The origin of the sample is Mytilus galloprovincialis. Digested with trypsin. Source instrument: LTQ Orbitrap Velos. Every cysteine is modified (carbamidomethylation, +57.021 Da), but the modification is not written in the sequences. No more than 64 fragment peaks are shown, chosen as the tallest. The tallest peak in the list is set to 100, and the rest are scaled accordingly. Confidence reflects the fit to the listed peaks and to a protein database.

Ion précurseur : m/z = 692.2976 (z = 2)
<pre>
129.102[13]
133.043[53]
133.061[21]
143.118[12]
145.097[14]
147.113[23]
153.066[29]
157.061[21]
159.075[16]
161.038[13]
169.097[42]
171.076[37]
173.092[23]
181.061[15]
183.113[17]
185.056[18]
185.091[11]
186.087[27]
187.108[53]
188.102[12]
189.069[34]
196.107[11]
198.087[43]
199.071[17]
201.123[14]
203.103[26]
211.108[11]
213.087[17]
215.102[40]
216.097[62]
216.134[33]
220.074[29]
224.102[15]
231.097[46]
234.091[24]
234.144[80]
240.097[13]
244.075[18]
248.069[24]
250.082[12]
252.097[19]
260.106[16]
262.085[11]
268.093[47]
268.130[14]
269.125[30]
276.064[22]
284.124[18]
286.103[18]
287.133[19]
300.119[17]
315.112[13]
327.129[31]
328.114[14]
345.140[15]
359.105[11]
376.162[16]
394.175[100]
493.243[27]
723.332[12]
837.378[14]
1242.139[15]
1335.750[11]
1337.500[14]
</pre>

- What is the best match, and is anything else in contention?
  VDCTANTEVCSK - confident, 99%

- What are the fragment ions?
  147.113: y1, 234.144: y2, 394.175: y3, 493.243: y4, 723.332: y6, 837.378: y7, 215.102: b2, 129.102: y1-H2O, 216.134: y2-H2O, 376.162: y3-H2O, 187.108: a2, 269.125: internal TAN-H2O, 287.133: internal TAN, 327.129: internal NTE-H2O, 345.140: internal NTE, 133.043: Imm-C(cam)